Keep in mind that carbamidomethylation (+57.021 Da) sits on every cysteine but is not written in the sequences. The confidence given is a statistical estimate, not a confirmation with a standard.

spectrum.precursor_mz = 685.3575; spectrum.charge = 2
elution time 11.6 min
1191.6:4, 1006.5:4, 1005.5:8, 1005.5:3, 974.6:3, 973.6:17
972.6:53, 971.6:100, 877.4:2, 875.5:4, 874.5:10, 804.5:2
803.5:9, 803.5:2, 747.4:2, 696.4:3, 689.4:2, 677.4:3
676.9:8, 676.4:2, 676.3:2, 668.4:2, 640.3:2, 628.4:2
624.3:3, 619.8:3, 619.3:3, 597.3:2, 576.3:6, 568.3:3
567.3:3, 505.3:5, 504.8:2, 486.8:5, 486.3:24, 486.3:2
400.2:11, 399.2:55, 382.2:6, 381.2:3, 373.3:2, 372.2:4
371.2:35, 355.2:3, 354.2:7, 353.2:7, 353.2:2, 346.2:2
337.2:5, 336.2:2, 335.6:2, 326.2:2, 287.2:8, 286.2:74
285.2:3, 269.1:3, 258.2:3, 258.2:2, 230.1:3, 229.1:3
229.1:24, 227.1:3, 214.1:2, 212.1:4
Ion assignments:
- y_5, 505.3
- y_6 +A, 576.3
- y_7 +I, 689.4
- y_9 +GG, 803.5
- y_10 +A, 874.5
- y_11 +P, 971.6
- y_11^2+, 486.3
- b_2 +NN, 229.1
- b_3 +G, 286.2
- b_4 +I, 399.2
- b_6 +PA, 567.3
- b_7 +G, 624.3
- b_2-NH3, 212.1
- b_3-NH3, 269.1
- b_4-H2O, 381.2
- b_4-NH3, 382.2
- b_12-H2O, 1005.5
- a_4, 371.2
- prec-H2O^2+, 676.4
- b_4 iso1, 400.2
- y_9 iso1, 804.5
- y_10 iso1, 875.5
- y_11 iso1, 972.6
Best hit: NNGIPAGGIATGAEK (99%)
Molecular formula: C57H96N18O21
Monoisotopic mass: 1368.6997 Da
Precursor mass error: +0.5 ppm
Matched intensity: 76%
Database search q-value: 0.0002
Protein: Aminopeptidase Y (APE3, P37302)
Protein positions: 444-458
Species: Saccharomyces cerevisiae
Order not fixed by the main ion series: T11-K15

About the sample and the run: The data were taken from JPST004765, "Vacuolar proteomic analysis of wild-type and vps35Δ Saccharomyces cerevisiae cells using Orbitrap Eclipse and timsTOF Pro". Material from Saccharomyces cerevisiae was analysed. Conditions of this sample: strain: BY4741; material: isolated vacuoles; genotype: wild type; time: stationary phase. The protease used was trypsin. MS2 resolution: low (0.5 m/z tolerance).